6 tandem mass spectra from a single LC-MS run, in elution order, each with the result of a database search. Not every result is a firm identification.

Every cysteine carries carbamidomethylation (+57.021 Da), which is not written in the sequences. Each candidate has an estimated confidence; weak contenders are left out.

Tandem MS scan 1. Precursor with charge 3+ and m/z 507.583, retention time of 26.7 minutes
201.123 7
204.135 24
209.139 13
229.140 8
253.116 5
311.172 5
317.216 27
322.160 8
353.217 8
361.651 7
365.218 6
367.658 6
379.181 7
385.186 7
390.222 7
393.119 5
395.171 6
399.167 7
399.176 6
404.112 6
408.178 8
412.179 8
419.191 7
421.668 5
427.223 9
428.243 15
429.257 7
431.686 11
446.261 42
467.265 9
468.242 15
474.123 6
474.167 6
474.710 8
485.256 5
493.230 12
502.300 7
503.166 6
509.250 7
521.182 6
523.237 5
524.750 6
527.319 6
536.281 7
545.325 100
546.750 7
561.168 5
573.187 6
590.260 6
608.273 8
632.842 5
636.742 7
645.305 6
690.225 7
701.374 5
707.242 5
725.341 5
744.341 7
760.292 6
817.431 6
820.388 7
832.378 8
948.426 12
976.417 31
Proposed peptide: KIENCN[Ammonia-loss]YAVELGK
How sure: 30%
Not ruled out: KLENCN[Ammonia-loss]YAVELGK (confidence 30%); KIEN[Ammonia-loss]CNYAVELGK (confidence 5%)
Peak annotations, assuming the first: y(5) (545.325), y(4) (446.261), b(8) (976.417), y(3) (317.216), y(2) (204.135), b(4)-NH3 (468.242), y(4)-H2O (428.243), a(8) (948.426), b(4)-H2O (467.265), b(3)-H2O (353.217), y(7) 2+ (390.222), b(5) (645.305), y(5)-H2O (527.319)

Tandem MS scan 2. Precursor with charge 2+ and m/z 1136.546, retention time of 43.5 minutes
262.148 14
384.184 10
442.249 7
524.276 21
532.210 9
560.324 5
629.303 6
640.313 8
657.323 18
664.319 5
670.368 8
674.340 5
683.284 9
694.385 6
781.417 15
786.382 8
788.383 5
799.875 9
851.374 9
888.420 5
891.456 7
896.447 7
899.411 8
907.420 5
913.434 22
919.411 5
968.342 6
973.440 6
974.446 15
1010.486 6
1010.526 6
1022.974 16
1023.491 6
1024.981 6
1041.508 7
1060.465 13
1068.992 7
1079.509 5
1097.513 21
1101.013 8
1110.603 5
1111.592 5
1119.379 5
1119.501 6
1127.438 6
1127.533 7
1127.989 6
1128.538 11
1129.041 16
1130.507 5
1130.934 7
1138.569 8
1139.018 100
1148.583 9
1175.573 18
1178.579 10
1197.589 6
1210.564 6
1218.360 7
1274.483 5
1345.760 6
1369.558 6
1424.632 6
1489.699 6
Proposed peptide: NIVGGTDQQYVSNDSGIYVSR
How sure: 99%
Peak annotations: b(9) (913.434), y(10) (1097.513), y(4) (524.276), b(7) (657.323), b(11) (1175.573), y(19) 2+ (1022.974), y(7) (781.417), y(2) (262.148), y(11)-H2O (1178.579), y(14)-NH3 2+ (799.875), y(8) (896.447), prec-H2O 2+ (1127.533), y(18) 2+ (973.440), y(9) (1010.486), y(6) (694.385), y(16)-H2O 2+ (907.420), y(20) 2+ (1079.509)

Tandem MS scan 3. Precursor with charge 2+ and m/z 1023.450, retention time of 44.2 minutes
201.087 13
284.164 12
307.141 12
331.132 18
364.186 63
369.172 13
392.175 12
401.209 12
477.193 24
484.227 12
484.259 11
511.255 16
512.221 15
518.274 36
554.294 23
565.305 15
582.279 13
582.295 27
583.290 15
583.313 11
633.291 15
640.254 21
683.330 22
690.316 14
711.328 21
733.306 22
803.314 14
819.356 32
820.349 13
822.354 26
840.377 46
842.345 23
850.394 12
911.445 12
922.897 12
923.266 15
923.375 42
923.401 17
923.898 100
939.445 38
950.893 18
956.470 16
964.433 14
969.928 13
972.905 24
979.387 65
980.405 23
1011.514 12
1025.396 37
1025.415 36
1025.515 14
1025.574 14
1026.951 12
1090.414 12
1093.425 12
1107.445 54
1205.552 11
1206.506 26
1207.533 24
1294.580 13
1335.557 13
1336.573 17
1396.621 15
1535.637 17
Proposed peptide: TVYFAEEVQCEGN[Deamidated]SFHK
How sure: 99%
Peak annotations: y(8) (979.387), b(3) (364.186), y(9) (1107.445), b(7) (840.377), b(8) (939.445), y(4) (518.274), y(7) (819.356), b(5) (582.295), b(7)-H2O (822.354), y(10) (1206.506), int FAEE (477.193), a(5) (554.294), b(6) (711.328), y(13) (1535.637), y(15) 2+ (923.401), b(4) (511.255), y(5) (633.291), y(6) (690.316), y(11) (1335.557), a(8) (911.445), y(9)-NH3 (1090.414)

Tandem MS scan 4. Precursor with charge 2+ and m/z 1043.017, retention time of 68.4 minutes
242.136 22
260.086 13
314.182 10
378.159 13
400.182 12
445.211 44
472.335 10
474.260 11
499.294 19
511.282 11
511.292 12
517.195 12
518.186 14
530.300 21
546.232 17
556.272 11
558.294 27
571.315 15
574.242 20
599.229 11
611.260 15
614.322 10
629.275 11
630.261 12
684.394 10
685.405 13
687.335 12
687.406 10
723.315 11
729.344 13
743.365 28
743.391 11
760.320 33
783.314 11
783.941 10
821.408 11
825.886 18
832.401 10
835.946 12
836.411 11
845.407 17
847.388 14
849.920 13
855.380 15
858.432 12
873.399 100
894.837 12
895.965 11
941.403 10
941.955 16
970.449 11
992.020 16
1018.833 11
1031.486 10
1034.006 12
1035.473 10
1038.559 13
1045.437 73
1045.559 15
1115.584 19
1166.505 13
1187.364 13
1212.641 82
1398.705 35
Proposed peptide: AIEMIEGEPPYLNENPLR
How sure: 80%
Peak annotations: b(8) (873.399), y(10) (1212.641), b(4) (445.211), y(12) (1398.705), b(5) (558.294), a(5) (530.300), y(4) (499.294), y(9) (1115.584), a(8) (845.407), y(16)-H2O 2+ (941.955), b(8)-H2O (855.380), prec-H2O 2+ (1034.006), b(6) (687.335), b(9) (970.449)

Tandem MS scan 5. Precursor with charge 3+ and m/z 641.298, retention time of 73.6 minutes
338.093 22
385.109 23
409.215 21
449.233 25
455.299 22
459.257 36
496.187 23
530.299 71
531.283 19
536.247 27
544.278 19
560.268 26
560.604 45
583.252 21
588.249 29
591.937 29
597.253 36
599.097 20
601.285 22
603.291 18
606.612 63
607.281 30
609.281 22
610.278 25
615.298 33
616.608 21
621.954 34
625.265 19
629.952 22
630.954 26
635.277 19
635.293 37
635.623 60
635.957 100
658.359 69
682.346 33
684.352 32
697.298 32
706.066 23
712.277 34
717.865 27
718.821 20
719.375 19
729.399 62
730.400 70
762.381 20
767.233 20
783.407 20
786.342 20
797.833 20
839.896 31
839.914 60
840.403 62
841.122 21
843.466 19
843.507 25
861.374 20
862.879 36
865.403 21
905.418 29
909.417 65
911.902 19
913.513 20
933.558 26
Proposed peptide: NEEDAAELVALAQAVNAR with a calcium ion in place of two protons (+37.947 Da) (unlocalised)
How sure: 40%
Peak annotations: prec-NH3 3+ 13C (635.957), y(5) (530.299), y(6) (658.359), y(7) (729.399), prec-NH3 3+ (635.623), y(16) 2+ (839.914), y(16) 3+ 13C (560.604), prec-H2O 3+ (635.293), y(4) (459.257), y(13) 2+ (682.346), y(14) 2+ (717.865), y(16) 3+ (560.268), y(9) (913.513)

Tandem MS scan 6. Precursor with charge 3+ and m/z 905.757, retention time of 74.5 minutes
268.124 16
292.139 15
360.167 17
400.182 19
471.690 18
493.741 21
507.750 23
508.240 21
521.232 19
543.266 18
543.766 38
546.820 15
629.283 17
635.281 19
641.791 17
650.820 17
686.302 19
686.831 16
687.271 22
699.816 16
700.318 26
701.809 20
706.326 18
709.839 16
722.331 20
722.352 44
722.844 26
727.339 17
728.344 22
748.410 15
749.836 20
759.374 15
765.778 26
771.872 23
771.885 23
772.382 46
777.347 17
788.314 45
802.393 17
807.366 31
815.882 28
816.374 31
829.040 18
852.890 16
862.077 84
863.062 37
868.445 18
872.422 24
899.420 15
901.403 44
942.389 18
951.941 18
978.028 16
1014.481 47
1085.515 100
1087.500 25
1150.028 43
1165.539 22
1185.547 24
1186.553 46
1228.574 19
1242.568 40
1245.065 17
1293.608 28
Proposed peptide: GGHFCGATLIAPNFVMSAAHCVANVN
How sure: 90%
Peak annotations: b(11) (1085.515), b(10) (1014.481), b(8) (788.314), b(14) 2+ (722.352), b(9) (901.403), b(22) 2+ (1150.028), b(24) 2+ (1242.568), y(15)-NH3 2+ (807.366), y(15) 2+ (815.882), b(23) 2+ (1185.547), b(15) 2+ (771.885), b(10) 2+ (507.750), b(7) (687.271), y(13)-NH3 2+ (701.809), y(4)-NH3 (400.182), b(11) 2+ (543.266), b(19) 2+ (951.941), y(17)-NH3 2+ (899.420)

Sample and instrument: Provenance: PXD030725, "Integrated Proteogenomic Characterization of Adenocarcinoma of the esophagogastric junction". The sample under study is from Homo sapiens. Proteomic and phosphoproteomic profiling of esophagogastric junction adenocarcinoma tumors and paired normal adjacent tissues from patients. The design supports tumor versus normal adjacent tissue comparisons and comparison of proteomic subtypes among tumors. Conditions of this sample: material: esophagogastric junction tissue. Digestion: trypsin. Instrument used: autoflex.